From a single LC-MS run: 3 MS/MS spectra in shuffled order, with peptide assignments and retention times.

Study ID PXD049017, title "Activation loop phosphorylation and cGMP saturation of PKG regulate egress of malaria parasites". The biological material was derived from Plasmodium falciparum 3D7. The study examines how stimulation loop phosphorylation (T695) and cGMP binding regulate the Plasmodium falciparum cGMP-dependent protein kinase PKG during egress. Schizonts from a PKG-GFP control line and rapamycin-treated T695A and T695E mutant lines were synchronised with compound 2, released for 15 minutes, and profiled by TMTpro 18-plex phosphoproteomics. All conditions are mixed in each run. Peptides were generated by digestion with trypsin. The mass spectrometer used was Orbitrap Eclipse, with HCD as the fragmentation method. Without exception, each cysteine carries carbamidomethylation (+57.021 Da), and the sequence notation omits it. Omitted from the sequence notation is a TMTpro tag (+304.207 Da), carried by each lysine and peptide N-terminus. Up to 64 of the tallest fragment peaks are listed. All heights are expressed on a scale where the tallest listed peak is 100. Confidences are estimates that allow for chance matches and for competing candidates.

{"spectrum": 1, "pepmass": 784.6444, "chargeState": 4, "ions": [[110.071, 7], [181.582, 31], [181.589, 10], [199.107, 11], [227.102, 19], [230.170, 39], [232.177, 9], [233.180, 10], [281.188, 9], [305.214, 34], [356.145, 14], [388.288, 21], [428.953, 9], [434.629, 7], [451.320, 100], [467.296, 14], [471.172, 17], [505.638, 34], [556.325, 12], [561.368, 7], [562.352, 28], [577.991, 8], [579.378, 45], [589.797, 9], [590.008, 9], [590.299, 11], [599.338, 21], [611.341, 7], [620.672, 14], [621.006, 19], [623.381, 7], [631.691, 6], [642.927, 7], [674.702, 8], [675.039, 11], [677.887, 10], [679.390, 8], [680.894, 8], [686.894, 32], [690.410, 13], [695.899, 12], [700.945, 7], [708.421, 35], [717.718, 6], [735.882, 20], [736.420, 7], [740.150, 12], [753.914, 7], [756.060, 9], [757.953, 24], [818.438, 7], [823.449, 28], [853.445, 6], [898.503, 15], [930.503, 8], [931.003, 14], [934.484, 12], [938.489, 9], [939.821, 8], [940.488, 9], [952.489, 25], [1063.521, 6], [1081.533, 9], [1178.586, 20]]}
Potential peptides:
1. KKDDDM(ox)S(ph)EPEEDEQK, probability 99%
Ions assigned:
451.320	y1
579.378	y2
708.421	y3
505.638	b5^3+
305.214	whole tag
562.352	y2-NH3
823.449	y4
952.489	y5
757.953	b5^2+
1178.586	y7
227.102	int(EP)
471.172	int(PEED)
467.296	b4^3+
931.003	b8-H3PO4^2+ M+1
356.145	int(EPE)
690.410	y3-H2O
934.484	y5-H2O
199.107	int(EP-CO)
590.299	y7^2+ M+1
589.797	y7^2+
428.953	b3^3+
1081.533	y6
930.503	b8-H3PO4^2+
642.927	b3^2+
561.368	y2-H2O
1063.521	y6-H2O
RT (min): 64.3

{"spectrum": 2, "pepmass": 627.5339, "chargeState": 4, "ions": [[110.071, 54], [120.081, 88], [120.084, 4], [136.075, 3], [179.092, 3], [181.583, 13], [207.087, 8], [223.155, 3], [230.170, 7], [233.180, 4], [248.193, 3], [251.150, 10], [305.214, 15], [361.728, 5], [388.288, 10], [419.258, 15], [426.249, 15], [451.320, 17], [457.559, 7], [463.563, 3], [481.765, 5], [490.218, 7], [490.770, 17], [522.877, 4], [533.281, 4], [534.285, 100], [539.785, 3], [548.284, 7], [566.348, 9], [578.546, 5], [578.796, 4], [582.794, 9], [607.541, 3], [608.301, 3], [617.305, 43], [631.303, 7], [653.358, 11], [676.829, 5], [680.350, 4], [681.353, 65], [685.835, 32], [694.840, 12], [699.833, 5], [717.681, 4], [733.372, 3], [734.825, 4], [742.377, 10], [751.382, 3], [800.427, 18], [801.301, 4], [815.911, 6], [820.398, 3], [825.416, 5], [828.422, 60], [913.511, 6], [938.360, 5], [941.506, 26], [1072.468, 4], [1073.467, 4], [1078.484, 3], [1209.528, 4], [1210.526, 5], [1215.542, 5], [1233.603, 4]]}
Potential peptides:
1. NDFFLHS(ph)S(ph)DEERDK, probability 99%
Ions assigned:
534.285	b2
120.081	imm. F
681.353	b3
828.422	b4
110.071	imm. H
941.506	b5
800.427	a4
451.320	y1
490.770	y5^2+
419.258	b1
305.214	whole tag
426.249	y4^2+
653.358	a3
251.150	int(LH)
582.794	y7-H3PO4^2+
566.348	y2
548.284	y6^2+
913.511	a5
481.765	y5-H2O^2+
361.728	y3^2+
522.877	y9^3+
734.825	y9-H3PO4^2+
223.155	int(LH-CO)
539.785	b6^2+
RT (min): 80.1

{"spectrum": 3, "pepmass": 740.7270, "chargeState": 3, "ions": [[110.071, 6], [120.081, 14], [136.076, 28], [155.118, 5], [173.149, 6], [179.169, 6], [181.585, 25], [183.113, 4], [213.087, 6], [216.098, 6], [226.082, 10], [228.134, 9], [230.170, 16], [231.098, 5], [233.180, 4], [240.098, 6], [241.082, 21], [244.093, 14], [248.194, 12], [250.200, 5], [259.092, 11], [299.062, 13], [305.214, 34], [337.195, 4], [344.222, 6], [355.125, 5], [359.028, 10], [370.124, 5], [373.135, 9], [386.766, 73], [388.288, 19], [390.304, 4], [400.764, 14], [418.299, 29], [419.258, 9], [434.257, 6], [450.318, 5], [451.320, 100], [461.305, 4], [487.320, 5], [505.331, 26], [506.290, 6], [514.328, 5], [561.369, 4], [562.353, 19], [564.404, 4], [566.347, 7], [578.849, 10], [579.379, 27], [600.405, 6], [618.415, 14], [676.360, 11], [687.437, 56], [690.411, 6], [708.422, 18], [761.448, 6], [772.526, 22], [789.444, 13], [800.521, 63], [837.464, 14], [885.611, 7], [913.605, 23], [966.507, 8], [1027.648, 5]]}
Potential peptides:
1. LSIS(ph)IINEEEEQK, probability 99%
Ions assigned:
451.320	y1
800.521	b5-H3PO4
687.437	b4-H3PO4
305.214	whole tag
418.299	b1
579.379	y2
505.331	b2
913.605	b6-H3PO4
241.082	int(EE-H2O)
562.353	y2-NH3
708.422	y3
244.093	int(NE)
837.464	y4
618.415	b3
259.092	int(EE)
226.082	int(NE-H2O)
228.134	int(IN)
373.135	int(NEE)
966.507	y5
216.098	int(NE-CO)
600.405	b3-H2O
690.411	y3-H2O
487.320	b2-H2O
1027.648	b7-H3PO4
231.098	int(EE-CO)
355.125	int(NEE-H2O)
561.369	y2-H2O
390.304	a1
RT (min): 113.9